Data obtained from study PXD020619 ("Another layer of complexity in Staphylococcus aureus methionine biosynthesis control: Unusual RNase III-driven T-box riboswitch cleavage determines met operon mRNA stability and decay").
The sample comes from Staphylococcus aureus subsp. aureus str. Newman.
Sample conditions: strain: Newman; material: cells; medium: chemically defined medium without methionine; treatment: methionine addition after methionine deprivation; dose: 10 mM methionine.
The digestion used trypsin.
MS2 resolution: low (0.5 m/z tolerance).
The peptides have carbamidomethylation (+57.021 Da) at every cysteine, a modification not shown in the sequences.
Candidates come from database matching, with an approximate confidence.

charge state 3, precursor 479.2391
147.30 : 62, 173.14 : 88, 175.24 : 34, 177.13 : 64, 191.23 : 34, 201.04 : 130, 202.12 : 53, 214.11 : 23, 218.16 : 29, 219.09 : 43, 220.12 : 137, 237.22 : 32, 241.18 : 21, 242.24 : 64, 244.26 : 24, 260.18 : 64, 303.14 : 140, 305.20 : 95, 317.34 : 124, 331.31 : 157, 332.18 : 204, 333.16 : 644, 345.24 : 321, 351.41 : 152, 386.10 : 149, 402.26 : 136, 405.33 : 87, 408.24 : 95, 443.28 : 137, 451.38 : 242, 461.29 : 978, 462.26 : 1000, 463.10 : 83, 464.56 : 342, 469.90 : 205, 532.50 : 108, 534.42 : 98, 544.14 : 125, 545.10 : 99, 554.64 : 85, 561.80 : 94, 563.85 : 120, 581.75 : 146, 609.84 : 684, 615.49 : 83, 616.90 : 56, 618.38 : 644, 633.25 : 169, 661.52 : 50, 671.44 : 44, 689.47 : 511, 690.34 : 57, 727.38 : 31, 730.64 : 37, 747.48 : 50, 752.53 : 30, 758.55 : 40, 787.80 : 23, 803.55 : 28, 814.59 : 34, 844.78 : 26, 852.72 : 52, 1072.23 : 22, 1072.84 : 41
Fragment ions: 147.30: y1 +K; 260.18: y2 +L; 317.34: y3 +G; 689.47: y6 +PDC; 345.24: y6²⁺; 803.55: y7 +N; 402.26: y7²⁺; 618.38: y10²⁺ +FWV; 201.04: b2 +SL; 534.42: b4 +FW; 633.25: b5 +V; 747.48: b6 +N; 242.24: y2-H2O; 615.49: b5-H2O; 173.14: a2; 690.34: y6 M+1
Match: SLFWVNPDCGLK
Est. probability: 99%
Alternatives: none close
Chemical formula: C66H98N16O18S
Bonds covered: 7 of 11
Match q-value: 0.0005
Source protein: 5-methyltetrahydropteroyltriglutamate--homocysteine methyltransferase (metE, A6QE38)
Position in protein: 707-718
Taxon: Staphylococcus aureus
Residues the ladder does not order: S1-L2, F3-W4, P7-C9